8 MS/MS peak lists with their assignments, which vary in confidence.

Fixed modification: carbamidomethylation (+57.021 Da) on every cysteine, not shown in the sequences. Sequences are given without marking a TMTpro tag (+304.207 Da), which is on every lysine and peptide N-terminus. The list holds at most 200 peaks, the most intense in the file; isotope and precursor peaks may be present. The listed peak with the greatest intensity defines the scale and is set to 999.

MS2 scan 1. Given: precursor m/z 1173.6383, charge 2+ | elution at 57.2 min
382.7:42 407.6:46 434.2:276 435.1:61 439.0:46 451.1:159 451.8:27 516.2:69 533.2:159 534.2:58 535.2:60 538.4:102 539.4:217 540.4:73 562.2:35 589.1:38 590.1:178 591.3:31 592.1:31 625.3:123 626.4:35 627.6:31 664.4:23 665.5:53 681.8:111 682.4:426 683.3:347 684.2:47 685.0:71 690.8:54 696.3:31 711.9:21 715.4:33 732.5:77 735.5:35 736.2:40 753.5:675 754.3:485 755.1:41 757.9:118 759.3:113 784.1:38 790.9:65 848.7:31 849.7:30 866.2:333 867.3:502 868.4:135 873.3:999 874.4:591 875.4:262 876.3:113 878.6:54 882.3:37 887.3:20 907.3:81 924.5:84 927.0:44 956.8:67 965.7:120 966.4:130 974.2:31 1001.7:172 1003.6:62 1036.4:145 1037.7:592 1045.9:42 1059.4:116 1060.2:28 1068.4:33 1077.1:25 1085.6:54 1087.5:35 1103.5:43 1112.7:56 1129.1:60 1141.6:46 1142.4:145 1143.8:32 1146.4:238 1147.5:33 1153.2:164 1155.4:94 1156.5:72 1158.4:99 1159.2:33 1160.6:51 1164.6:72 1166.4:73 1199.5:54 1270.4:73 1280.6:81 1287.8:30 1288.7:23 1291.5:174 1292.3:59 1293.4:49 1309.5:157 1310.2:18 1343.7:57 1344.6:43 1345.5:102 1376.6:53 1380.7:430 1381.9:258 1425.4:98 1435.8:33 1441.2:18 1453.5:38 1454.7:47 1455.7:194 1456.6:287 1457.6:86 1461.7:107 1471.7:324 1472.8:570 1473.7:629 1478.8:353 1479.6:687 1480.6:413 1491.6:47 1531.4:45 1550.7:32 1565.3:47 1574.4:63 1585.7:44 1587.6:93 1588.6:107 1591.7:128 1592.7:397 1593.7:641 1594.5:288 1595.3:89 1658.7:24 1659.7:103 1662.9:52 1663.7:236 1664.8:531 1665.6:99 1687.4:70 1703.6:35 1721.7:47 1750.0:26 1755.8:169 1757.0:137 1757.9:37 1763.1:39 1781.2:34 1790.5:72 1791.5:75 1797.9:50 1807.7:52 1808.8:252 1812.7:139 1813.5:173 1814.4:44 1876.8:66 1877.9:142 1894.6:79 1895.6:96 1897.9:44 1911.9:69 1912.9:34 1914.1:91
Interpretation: EVGPADQ(deam)GSYAVIAGSSK as its M+1 isotope
Probability correct: 90%
Alternatives: nothing close
Cleavages seen: 17 of 17 | Stretches of unproven order: none
Ions assigned: 451.1 y1, 538.4 y2, 625.3 y3, 682.4 y4, 753.5 y5, 866.2 y6, 965.7 y7, 1036.4 y8, 1199.5 y9, 1343.7 y11, 1472.8 y12, 1587.6 y13, 1658.7 y14, 1755.8 y15, 1812.7 y16, 1911.9 y17, 434.2 b1, 533.2 b2, 590.1 b3, 873.3 b6, 1059.4 b8, 1146.4 b9, 1309.5 b10, 1380.7 b11, 1479.6 b12, 1592.7 b13, 1663.7 b14, 1807.7 b16, 664.4 y4-H2O, 1454.7 y12-H2O, 1455.7 y12-NH3, 1291.5 b10-H2O, 1461.7 b12-H2O, 1876.8 b17-H2O, 1877.9 b17-NH3, 562.2 a3, 435.1 b1 M+1, 534.2 b2 M+1, 591.3 b3 M+1, 626.4 y3 M+1, 874.4 b6 M+1, 1147.5 b9 M+1, 1344.6 y11 M+1, 1381.9 b11 M+1, 1473.7 y12 M+1, 1480.6 b12 M+1, 1588.6 y13 M+1, 1757.0 y15 M+1, 1813.5 y16 M+1, 1912.9 y17 M+1

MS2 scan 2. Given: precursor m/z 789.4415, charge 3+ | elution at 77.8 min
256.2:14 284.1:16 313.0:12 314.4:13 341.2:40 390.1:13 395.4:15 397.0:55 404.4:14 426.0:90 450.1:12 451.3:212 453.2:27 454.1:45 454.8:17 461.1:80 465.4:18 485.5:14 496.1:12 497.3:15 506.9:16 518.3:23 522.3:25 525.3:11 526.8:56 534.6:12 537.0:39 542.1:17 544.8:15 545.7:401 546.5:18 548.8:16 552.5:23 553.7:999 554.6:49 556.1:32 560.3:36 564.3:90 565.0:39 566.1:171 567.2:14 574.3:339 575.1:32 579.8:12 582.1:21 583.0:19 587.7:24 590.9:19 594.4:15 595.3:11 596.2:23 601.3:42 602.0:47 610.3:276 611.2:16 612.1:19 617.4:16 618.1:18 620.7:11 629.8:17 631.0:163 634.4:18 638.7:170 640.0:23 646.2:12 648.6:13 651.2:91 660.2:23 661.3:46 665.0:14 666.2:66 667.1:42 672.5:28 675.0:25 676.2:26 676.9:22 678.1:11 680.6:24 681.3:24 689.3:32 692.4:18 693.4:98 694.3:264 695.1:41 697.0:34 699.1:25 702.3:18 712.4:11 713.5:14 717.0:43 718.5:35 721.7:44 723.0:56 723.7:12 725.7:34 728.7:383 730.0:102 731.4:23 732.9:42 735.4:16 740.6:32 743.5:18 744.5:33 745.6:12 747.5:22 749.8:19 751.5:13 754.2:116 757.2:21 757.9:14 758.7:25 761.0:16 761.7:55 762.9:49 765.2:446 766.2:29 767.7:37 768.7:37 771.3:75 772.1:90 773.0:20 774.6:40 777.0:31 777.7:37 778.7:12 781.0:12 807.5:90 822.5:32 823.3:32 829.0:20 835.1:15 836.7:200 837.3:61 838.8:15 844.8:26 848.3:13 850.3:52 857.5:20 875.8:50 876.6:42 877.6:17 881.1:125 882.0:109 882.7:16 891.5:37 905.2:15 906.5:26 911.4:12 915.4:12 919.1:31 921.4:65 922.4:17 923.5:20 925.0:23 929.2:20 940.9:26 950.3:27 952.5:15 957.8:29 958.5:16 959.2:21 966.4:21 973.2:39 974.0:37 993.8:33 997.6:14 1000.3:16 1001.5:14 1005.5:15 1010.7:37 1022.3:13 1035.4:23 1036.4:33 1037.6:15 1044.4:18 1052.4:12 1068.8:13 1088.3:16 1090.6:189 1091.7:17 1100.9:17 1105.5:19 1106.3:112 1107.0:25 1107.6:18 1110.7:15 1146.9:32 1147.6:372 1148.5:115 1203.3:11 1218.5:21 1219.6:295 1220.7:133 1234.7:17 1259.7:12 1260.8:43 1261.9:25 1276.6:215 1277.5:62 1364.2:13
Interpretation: QFAAQANAIGPWIQN(deam)K
Probability correct: 95%
Alternatives: nothing close
Cleavages seen: 11 of 15 | Stretches of unproven order: Q1-A3, A4-Q5, P11-W12
Ions assigned: 451.3 y1, 566.1 y2, 694.3 y3, 807.5 y4, 1090.6 y6, 545.7 y6++, 1147.6 y7, 574.3 y7++, 1260.8 y8, 631.0 y8++, 651.2 b3, 850.3 b5, 426.0 b5++, 921.4 b6, 1035.4 b7, 1106.3 b8, 553.7 b8++, 1219.6 b9, 610.3 b9++, 1276.6 b10, 638.7 b10++, 836.7 b13++, 567.2 y2 M+1, 695.1 y3 M+1, 922.4 b6 M+1, 1091.7 y6 M+1, 1148.5 y7 M+1, 1220.7 b9 M+1, 1261.9 y8 M+1, 1277.5 b10 M+1

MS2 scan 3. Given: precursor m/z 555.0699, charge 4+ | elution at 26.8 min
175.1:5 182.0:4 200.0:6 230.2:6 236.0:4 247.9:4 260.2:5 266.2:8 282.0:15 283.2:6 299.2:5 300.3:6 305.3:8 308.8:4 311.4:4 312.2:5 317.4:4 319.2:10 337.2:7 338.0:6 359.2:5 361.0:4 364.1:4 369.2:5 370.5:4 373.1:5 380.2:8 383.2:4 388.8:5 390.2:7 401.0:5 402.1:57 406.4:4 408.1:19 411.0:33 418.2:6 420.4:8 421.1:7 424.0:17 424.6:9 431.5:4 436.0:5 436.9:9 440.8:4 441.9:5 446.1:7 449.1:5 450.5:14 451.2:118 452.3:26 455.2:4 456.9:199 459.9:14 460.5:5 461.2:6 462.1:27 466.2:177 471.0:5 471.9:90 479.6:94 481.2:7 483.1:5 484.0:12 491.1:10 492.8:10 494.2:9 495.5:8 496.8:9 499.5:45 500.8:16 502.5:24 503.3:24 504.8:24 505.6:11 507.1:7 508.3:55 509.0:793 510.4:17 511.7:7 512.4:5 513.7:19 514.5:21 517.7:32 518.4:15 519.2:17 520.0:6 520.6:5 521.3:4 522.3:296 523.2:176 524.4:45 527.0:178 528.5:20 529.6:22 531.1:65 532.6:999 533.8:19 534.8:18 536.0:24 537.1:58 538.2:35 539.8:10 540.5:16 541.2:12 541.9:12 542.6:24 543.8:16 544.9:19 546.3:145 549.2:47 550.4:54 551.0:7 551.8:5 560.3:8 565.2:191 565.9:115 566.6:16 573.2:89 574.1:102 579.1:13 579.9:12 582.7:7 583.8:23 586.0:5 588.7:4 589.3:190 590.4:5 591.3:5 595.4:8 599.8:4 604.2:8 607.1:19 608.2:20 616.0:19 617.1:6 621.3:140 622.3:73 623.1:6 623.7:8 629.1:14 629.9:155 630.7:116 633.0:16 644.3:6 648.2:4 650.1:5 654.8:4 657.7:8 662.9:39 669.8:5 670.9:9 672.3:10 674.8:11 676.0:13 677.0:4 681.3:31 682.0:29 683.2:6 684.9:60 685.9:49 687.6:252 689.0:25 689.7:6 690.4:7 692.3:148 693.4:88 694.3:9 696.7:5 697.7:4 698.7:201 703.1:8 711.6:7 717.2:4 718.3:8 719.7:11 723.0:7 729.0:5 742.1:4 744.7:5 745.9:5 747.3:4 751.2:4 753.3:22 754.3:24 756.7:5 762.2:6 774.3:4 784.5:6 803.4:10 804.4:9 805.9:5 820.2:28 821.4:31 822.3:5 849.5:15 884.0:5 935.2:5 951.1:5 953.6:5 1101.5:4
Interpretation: RGSNTTSHLHQAVAK as its M+2 isotope
Probability correct: 98%
Alternatives: nothing close
Cleavages seen: 7 of 14 | Stretches of unproven order: R1-S7, H10-Q11
Ions assigned: 451.2 y1, 522.3 y2, 621.3 y3, 692.3 y4, 479.6 y6++, 536.0 y7++, 504.8 b7++, 573.2 b8++, 629.9 b9++, 509.0 b11+++, 532.6 b12+++, 589.3 b14+++, 466.2 y10+++ or b10+++, 698.7 y10++ or b10++, 452.3 y1 M+1, 622.3 y3 M+1

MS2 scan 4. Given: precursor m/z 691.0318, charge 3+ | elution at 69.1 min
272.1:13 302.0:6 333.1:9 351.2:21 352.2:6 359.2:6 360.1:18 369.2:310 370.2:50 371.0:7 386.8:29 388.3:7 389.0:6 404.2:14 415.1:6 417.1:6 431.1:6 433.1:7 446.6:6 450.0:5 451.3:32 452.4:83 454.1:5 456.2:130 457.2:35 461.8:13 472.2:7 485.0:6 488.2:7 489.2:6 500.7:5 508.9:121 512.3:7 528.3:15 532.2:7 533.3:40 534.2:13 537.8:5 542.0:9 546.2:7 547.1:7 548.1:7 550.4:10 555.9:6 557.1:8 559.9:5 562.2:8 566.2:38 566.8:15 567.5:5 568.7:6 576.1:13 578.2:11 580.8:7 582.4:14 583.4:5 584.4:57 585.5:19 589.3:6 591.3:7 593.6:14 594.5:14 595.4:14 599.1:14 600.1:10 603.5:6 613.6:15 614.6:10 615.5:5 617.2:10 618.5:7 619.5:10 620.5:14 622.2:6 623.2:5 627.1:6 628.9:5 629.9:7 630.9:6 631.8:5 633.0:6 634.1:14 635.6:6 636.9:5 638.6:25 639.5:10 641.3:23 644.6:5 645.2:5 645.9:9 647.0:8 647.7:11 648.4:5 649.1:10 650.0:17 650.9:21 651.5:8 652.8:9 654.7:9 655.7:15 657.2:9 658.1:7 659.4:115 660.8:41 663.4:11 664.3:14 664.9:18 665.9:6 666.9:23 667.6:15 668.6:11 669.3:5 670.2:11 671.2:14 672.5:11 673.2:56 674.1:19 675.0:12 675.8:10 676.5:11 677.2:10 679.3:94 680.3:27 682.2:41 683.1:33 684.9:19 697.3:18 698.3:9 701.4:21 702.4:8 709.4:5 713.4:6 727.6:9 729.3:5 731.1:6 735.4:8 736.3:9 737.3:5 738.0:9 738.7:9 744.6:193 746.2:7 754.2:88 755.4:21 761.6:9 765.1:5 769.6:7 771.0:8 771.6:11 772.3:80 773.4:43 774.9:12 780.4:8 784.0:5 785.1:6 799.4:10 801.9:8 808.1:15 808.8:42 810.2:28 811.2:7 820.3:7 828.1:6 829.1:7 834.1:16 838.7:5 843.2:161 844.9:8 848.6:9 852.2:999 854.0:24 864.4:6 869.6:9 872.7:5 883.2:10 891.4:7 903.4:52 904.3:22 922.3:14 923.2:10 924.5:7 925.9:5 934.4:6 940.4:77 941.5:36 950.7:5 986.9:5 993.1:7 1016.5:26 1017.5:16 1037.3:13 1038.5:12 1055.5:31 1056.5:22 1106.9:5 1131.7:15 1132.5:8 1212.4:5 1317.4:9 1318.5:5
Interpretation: VEPAAMLN(deam)GEGLQSPPR
Probability correct: 99%
Alternatives: nothing close
Cleavages seen: 10 of 16 | Stretches of unproven order: V1-E2, P3-A4, G9-E10, G11-L12, P15-R17
Ions assigned: 369.2 y3, 456.2 y4, 584.4 y5, 754.2 y7, 940.4 y9, 1055.5 y10, 533.3 b2, 701.4 b4, 772.3 b5, 903.4 b6, 452.4 b6++, 1016.5 b7, 508.9 b7++, 659.4 b10++, 744.6 b12++, 852.2 b14++, 641.3 y12-H2O++, 843.2 b14-H2O++, 679.3 y6-H2O or b11-H2O++, 370.2 y3 M+1, 457.2 y4 M+1, 534.2 b2 M+1, 585.5 y5 M+1, 702.4 b4 M+1, 755.4 y7 M+1, 773.4 b5 M+1, 904.3 b6 M+1, 941.5 y9 M+1, 1017.5 b7 M+1, 1056.5 y10 M+1

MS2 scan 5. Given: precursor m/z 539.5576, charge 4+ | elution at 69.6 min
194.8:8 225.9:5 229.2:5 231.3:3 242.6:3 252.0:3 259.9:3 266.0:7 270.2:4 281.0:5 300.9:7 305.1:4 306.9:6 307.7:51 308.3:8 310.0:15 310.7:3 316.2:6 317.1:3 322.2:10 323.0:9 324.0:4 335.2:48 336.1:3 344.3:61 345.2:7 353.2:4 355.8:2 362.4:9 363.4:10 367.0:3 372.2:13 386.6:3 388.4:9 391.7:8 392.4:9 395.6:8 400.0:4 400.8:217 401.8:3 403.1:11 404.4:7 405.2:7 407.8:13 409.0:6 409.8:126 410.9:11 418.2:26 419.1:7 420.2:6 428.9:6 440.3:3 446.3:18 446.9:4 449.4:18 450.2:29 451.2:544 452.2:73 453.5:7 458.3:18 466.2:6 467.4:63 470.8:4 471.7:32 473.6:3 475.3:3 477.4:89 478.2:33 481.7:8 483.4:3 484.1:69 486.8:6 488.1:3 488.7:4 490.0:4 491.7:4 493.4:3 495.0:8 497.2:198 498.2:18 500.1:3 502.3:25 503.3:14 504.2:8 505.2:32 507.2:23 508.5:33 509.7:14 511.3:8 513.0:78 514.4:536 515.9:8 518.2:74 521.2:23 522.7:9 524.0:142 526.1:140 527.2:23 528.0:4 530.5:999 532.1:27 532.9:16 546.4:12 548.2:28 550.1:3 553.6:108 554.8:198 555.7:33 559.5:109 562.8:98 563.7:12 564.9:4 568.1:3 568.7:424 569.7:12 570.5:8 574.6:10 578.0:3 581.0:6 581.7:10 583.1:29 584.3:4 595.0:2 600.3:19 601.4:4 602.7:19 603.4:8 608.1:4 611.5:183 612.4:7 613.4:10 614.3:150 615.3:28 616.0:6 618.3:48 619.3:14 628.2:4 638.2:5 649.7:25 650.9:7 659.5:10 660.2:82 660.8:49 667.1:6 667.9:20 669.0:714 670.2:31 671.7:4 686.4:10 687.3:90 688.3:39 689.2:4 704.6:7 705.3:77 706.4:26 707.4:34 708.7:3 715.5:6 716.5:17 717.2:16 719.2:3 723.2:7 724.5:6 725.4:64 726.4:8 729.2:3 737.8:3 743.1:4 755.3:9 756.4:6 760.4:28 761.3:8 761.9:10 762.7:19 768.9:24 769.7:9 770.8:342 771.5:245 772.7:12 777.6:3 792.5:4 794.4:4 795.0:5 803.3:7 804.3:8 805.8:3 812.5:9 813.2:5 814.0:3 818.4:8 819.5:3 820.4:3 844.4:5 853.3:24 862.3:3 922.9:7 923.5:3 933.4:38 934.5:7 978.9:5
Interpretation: LLSSLDIDHNQYK as its M+1 isotope
Probability correct: 99%
Alternatives: nothing close
Cleavages seen: 9 of 12 | Stretches of unproven order: L2-S3, H9-Q11
Ions assigned: 451.2 y1, 614.3 y2, 497.2 y5++, 554.8 y6++, 611.5 y7++, 669.0 y8++, 768.9 y10++, 418.2 b1, 618.3 b3, 705.3 b4, 409.8 b5++, 933.4 b6, 467.4 b6++, 524.0 b7++, 770.8 b11++, 687.3 b4-H2O, 660.2 y8-H2O++ or y8-NH3++, 419.1 b1 M+1, 452.2 y1 M+1, 615.3 y2 M+1, 619.3 b3 M+1, 688.3 b4-H2O M+1, 706.4 b4 M+1, 934.5 b6 M+1

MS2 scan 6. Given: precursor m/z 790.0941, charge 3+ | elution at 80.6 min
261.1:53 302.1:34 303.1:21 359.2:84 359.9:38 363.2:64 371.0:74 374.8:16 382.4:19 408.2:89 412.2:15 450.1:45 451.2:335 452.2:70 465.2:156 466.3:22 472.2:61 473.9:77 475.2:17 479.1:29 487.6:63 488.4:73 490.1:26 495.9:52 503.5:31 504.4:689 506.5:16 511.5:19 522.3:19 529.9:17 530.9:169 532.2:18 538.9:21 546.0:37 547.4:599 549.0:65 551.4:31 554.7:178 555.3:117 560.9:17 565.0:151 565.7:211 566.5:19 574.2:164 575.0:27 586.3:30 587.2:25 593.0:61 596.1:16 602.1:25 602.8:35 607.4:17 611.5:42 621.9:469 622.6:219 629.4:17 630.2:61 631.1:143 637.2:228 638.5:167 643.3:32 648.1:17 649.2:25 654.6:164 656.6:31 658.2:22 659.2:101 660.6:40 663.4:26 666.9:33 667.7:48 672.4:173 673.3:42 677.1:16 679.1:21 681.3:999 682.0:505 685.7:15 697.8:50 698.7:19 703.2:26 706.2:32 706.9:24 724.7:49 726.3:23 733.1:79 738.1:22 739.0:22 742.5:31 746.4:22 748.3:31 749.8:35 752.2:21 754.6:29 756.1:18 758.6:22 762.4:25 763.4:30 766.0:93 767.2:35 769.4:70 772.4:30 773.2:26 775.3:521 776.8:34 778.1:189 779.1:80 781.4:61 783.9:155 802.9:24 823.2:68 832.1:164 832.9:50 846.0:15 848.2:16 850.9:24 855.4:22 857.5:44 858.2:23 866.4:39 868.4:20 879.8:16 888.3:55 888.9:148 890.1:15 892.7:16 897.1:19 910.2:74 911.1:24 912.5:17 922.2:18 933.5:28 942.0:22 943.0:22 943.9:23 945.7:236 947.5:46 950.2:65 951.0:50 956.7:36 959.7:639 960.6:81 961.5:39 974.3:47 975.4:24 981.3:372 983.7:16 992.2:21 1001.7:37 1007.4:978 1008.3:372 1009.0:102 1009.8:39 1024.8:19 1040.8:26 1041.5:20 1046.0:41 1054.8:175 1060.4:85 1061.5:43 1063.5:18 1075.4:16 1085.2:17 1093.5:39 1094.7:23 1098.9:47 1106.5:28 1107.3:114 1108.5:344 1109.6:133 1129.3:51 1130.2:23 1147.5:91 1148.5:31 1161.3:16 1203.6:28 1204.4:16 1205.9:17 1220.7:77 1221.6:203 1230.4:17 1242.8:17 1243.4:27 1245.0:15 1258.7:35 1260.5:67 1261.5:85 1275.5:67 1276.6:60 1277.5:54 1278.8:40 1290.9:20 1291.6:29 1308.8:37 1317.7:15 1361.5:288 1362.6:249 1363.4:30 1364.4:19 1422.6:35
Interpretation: unidentified

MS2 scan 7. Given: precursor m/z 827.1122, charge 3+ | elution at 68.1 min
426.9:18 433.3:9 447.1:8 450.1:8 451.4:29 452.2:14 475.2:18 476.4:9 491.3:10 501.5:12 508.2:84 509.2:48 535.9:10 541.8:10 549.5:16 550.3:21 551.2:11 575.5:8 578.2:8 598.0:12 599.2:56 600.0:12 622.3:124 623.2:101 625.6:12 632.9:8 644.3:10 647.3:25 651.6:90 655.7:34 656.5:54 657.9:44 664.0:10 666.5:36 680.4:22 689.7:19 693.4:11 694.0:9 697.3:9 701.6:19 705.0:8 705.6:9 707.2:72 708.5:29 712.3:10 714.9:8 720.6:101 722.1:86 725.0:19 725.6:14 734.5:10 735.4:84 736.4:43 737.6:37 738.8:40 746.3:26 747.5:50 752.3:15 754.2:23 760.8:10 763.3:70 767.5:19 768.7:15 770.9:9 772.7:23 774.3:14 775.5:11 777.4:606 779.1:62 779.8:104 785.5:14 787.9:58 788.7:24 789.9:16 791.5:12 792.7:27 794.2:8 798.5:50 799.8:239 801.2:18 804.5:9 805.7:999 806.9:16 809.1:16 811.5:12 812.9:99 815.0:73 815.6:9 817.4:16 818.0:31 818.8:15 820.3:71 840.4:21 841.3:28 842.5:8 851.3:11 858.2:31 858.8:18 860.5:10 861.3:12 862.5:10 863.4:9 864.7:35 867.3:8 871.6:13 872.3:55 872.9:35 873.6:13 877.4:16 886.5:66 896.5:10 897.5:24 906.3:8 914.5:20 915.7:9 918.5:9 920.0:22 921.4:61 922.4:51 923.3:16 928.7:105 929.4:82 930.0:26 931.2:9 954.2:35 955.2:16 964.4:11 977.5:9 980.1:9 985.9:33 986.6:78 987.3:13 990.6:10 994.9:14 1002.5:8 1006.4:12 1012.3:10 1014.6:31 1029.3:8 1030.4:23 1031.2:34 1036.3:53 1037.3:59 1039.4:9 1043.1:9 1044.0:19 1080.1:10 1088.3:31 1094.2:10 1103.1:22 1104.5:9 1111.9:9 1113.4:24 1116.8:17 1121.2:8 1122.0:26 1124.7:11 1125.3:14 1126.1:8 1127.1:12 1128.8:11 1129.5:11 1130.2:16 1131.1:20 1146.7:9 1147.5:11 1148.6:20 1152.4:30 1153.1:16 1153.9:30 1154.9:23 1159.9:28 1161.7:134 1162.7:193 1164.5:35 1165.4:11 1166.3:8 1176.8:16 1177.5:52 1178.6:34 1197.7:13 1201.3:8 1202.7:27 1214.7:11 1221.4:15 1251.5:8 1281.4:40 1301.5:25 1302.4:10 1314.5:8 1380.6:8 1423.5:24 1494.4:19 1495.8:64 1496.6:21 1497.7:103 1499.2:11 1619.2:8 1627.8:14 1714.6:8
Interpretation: SVSELPIM(ox)HQDWLNGK as its M+1 isotope
Probability correct: 90%
Alternatives: nothing close
Cleavages seen: 10 of 15 | Stretches of unproven order: S1-E4, P6-M8
Ions assigned: 508.2 y2, 622.3 y3, 735.4 y4, 921.4 y5, 1164.5 y7, 1301.5 y8, 651.6 y8++, 886.5 y12++, 707.2 b4, 820.3 b5, 1177.5 b8, 722.1 b10++, 779.8 b11++, 872.3 b12++, 928.7 b13++, 1014.6 b15++, 550.3 a3, 736.4 y4 M+1, 1165.4 y7 M+1, 1178.6 b8 M+1, 1302.4 y8 M+1

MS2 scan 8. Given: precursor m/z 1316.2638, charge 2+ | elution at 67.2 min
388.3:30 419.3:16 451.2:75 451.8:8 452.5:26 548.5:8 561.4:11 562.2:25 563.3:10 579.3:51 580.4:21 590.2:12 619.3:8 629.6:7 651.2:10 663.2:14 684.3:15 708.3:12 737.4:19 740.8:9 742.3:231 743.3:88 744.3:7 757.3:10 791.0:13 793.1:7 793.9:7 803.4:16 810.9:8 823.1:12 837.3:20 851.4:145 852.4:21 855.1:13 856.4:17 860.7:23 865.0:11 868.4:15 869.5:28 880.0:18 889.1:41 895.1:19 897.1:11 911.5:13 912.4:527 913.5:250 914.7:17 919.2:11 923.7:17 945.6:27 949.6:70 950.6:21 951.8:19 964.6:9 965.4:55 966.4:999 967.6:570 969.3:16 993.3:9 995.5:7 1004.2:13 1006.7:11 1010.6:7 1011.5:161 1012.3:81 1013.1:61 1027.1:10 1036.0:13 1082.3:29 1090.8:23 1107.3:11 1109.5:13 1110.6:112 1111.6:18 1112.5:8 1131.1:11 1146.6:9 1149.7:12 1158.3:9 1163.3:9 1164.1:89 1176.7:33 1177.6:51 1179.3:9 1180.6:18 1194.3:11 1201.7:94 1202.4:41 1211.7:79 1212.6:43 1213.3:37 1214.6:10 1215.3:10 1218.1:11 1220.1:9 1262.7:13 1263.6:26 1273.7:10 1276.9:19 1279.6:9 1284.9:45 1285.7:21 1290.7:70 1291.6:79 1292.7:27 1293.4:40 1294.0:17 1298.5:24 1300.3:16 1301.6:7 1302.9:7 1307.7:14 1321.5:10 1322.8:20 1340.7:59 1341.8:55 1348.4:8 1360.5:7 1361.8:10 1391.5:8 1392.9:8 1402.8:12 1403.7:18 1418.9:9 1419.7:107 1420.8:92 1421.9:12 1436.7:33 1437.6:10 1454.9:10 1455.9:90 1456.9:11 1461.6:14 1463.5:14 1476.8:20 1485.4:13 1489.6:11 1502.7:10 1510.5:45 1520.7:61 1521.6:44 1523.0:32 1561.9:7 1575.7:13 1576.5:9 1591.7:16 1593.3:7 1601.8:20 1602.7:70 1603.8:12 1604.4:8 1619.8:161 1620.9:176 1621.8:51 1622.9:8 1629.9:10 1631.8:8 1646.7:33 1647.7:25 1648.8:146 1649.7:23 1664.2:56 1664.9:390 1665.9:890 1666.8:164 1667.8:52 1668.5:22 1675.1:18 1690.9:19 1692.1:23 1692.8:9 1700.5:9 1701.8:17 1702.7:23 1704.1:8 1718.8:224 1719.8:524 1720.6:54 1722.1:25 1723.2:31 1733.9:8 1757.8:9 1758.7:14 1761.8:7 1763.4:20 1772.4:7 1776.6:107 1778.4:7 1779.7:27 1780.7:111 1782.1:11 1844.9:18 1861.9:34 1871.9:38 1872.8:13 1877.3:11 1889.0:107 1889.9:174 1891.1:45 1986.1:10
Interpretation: NKDPLN(deam)ETVVGLYQK
Probability correct: 80%
Alternatives: N(deam)KDPLNETVVGLYQK [15%]
Same sequence; the site is what is uncertain.
Ions assigned under the best match: 451.2 y1, 579.3 y2, 742.3 y3, 912.4 y5, 1011.5 y6, 1110.6 y7, 1211.7 y8, 1340.7 y9, 1665.9 y12, 1780.7 y13, 851.4 b2, 966.4 b3, 1176.7 b5, 1291.6 b6, 1620.9 b9, 1719.8 b10, 1889.9 b12, 562.2 y2-NH3, 1648.8 y12-NH3, 1602.7 b9-H2O, 1871.9 b12-H2O, 1263.6 a6, 563.3 y2-NH3 M+1, 580.4 y2 M+1, 743.3 y3 M+1, 852.4 b2 M+1, 913.5 y5 M+1, 967.6 b3 M+1, 1111.6 y7 M+1, 1212.6 y8 M+1, 1292.7 b6 M+1, 1341.8 y9 M+1, 1621.8 b9 M+1, 1649.7 y12-NH3 M+1, 1666.8 y12 M+1, 1720.6 b10 M+1, 1872.8 b12-H2O M+1, 1891.1 b12 M+1

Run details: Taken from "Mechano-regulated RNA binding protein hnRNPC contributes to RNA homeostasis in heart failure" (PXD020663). Sample source (organism): Homo sapiens. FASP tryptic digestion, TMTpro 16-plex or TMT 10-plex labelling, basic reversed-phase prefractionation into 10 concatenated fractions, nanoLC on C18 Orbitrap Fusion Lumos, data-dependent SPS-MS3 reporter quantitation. Protease: trypsin. These are CID spectra acquired on Orbitrap Fusion Lumos. Fragment tolerance: 0.5 m/z.